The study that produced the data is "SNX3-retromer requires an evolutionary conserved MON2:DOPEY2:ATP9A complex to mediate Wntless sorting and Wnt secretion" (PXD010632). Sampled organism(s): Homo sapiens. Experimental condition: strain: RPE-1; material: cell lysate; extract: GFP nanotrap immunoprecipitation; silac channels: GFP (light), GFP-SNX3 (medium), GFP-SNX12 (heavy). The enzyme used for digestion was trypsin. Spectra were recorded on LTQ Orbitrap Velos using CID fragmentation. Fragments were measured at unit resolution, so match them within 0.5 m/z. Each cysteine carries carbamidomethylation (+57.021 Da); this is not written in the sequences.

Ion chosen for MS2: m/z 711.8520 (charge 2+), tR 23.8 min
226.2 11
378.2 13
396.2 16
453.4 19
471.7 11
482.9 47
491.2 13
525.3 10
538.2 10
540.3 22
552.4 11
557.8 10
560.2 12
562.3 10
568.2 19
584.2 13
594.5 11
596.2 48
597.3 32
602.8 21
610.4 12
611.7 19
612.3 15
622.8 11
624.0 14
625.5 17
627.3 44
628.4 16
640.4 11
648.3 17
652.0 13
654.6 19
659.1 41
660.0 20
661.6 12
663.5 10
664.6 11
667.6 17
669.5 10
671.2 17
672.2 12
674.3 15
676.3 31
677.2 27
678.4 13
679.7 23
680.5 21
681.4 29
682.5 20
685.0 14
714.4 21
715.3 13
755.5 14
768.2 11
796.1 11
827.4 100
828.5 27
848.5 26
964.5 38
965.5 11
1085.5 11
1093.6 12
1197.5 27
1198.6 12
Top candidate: AEEEHLSSSGGLAK[+8.0142]
Confidence in the match: 0.99
Other possibilities: none found
Mods: a heavy SILAC label on K14 | Molecular formula: C52[13C]6H95N15[15N]2O24 | Share of listed intensity explained: 45% | Bond coverage: 10 of 13 | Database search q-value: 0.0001 | Protein match: Rho GTPase-activating protein 29 (ARHGAP29, Q52LW3) | Residues: 349-362 | Observed mass: 1421.689 Da | Order not fixed by the main ion series: G11-L12, A13-K14
Identified fragments: [(226.2, "y2"), (378.2, "y4-H2O"), (396.2, "y4"), (453.4, "y5"), (482.9, "y10(2+)"), (540.3, "y6"), (568.2, "a5"), (596.2, "b5"), (627.3, "y7"), (628.4, "y7 isotope"), (676.3, "y13(2+)"), (681.4, "a6"), (714.4, "y8"), (827.4, "y9"), (828.5, "y9 isotope"), (964.5, "y10"), (965.5, "y10 isotope"), (1093.6, "y11"), (1197.5, "b12"), (1198.6, "b12 isotope")]